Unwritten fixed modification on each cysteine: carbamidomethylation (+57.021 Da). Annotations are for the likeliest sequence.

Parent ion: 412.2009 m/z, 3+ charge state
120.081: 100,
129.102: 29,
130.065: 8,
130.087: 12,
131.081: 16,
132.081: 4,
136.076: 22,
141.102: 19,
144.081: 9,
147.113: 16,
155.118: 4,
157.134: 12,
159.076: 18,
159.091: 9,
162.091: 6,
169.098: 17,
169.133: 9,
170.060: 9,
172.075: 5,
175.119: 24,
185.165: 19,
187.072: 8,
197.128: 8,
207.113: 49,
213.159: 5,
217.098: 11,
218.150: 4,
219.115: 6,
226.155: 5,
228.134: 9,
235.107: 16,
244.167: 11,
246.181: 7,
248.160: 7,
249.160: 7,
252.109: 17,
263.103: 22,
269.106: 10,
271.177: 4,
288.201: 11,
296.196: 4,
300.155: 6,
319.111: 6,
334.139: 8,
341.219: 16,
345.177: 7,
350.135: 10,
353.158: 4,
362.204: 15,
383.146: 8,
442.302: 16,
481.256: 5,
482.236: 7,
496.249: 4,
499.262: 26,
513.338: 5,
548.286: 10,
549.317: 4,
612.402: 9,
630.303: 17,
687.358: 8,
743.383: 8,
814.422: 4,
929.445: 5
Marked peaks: 120.08 is immonium F | 129.10 is y(1)-H2O | 130.09 is y(1)-NH3 | 131.08 is a(2) | 147.11 is y(1) | 159.08 is b(2) | 248.16 is y(2) | 300.16 is int DAL | 334.14 is int FDA | 345.18 is y(3)-NH3 | 350.14 is int SFD | 353.16 is int HNT | 362.20 is y(3) | 383.15 is int MHN | 481.26 is y(4)-H2O | 482.24 is y(4)-NH3 | 499.26 is y(4) | 630.30 is y(5) | 743.38 is y(6) | 814.42 is y(7) | 929.45 is y(8)
Proposed peptide: ASFDALMHNTK
Conf.: 99%
Could also be: none close
Elemental formula: C53H83N15O17S
Monoisotopic mass: 1233.5812 Da
Matched intensity: 41%
From protein: ATP-binding protein (PMI0144, B4EU82)
Residues: 312-322
Taxon: Proteus mirabilis
Measured neutral mass: 1233.581 Da

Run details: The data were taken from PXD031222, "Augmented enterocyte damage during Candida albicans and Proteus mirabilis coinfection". Species listed for the study: Candida albicans and Proteus mirabilis HI4320. Pellets were bead-beaten in SDS lysis buffer; supernatants were concentrated on C4 SPE. Proteins were reduced, alkylated, acetone-precipitated and digested with trypsin/LysC. Nano-LC on a 50 cm C18 column, positive ESI, Q Exactive HF data-dependent Top15 HCD, label-free. Experimental condition: strain: HI4320; medium: KBM cell culture medium; treatment: none (unconditioned medium); time: 5 h. The enzyme used for digestion was trypsin. Recorded on Q Exactive HF.